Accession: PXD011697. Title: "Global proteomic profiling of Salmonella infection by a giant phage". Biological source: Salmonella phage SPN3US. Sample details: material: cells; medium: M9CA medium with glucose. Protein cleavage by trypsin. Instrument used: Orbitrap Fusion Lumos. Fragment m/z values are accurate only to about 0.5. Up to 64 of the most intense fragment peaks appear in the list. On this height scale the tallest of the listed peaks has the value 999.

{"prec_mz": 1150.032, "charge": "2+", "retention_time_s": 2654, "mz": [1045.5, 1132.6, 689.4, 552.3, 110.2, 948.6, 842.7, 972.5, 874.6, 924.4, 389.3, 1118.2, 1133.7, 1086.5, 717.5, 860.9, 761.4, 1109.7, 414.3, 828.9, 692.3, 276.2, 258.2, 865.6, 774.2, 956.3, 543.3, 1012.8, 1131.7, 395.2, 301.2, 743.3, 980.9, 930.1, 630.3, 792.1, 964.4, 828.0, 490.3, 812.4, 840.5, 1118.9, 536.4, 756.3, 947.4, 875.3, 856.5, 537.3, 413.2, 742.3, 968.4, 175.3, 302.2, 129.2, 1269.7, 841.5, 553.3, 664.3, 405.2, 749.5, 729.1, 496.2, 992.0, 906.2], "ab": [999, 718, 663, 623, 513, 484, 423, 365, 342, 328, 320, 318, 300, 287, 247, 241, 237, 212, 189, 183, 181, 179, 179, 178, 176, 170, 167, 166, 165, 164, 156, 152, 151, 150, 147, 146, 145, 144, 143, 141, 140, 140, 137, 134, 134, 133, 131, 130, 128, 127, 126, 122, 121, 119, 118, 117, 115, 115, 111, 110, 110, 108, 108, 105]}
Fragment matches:
276.2,y2
389.3,y3
552.3,y4
689.4,y5
1131.7,y10
490.3,b4
756.3,b6
749.5,b13 2+
874.6,b15 2+
129.2,y1-H2O
258.2,y2-H2O
875.3,a7
110.2,imm H
553.3,y4 13C
Proposed peptide: IM[Oxidation]NDEHFQHGGTNIHYLEK
Match confidence: firm
Modifications: oxidation on M2
Calculated monoisotopic mass: 2298.0488 Da
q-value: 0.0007
Stretches of unproven order: I1-D4, E5-H6, F7-H9, G10-N13, E18-K19